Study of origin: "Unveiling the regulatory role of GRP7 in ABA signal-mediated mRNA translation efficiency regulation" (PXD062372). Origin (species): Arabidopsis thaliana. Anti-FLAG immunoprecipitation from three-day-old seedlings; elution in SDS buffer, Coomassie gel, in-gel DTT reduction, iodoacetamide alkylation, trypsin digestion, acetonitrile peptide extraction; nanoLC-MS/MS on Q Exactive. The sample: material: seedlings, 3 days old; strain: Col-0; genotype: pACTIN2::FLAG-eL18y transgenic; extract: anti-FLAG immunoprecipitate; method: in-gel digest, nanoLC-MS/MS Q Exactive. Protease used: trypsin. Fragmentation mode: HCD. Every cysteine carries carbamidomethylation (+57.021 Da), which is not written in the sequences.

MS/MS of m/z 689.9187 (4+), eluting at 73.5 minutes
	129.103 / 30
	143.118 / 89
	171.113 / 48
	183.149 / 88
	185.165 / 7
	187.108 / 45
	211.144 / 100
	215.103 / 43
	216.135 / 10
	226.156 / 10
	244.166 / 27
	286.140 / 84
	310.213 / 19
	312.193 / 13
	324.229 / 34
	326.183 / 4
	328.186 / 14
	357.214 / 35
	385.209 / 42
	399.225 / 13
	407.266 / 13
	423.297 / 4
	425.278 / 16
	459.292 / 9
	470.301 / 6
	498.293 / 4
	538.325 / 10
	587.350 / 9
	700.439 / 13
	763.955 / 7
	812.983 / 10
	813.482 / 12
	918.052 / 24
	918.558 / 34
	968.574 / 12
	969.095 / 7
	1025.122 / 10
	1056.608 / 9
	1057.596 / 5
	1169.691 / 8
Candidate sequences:
1. AVDVIPLLTPIVLDKIEQVIQSKPK | 0.99
Mods: none
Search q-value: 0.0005
Precursor neutral mass: 2755.646 Da
Marked peaks:
mz,ion
129.103,y1-H2O
143.118,a2
171.113,b2
183.149,internal-IP-CO
187.108,internal-VD-CO
211.144,internal-IP
215.103,internal-VD
216.135,internal-SK
226.156,y2-H2O
244.166,y2
286.140,b3
310.213,internal-VIP
312.193,internal-LTP
324.229,internal-IPL
328.186,internal-DVI
357.214,a4
385.209,b4
423.297,internal-VIPL
425.278,internal-PLLT
459.292,y4
470.301,a5
498.293,b5
538.325,internal-PIVLD
587.350,y5
700.439,y6
812.983,y14^2
813.482,y14^2 iso1
918.052,y16^2
918.558,y16^2 iso1
968.574,y17^2
1025.122,y18^2
1056.608,y9
1169.691,y10